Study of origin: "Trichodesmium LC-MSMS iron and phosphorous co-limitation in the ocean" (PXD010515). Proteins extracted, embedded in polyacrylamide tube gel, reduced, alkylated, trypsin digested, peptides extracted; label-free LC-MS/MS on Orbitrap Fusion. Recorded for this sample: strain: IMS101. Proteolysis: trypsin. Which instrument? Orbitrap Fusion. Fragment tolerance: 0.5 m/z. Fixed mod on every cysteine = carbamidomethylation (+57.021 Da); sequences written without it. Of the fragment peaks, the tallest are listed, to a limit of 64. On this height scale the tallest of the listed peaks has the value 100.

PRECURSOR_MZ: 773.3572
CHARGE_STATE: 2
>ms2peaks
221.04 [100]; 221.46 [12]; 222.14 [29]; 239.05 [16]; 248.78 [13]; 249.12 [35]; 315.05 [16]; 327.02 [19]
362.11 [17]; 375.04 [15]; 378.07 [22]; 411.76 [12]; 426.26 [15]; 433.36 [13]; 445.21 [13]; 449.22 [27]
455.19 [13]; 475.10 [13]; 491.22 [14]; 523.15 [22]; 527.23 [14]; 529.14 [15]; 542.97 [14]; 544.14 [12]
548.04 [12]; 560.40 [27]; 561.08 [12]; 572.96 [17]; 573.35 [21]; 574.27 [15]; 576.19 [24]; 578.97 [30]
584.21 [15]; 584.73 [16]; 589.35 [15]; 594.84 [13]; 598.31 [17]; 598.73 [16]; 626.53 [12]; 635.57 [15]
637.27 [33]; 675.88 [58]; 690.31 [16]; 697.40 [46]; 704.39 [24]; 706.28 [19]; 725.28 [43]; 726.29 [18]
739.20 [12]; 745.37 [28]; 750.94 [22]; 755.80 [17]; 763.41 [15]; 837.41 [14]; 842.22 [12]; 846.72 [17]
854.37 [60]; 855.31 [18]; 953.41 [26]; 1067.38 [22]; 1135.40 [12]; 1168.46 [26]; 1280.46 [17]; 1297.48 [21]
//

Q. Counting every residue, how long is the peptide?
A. A total of 13 residues.

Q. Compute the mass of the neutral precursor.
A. In daltons, 1544.700, from (m/z − 1.00728) × 2.

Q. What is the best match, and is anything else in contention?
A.
#1 TFETNVEFESSQK 0.99

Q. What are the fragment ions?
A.
221.04,a2
854.37,y7
725.28,y6
249.12,b2
449.22,y4
1168.46,y10
953.41,y8
576.19,b5-NH3
378.07,b3
1067.38,y9
1297.48,y11
726.29,y6 iso1
855.31,y7 iso1
362.11,y3
1280.46,y11-NH3
584.73,y10²⁺

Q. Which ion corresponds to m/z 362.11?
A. The peak at m/z 362.11 belongs to y3, i.e. the last 3 residues (SQK), charge 1+.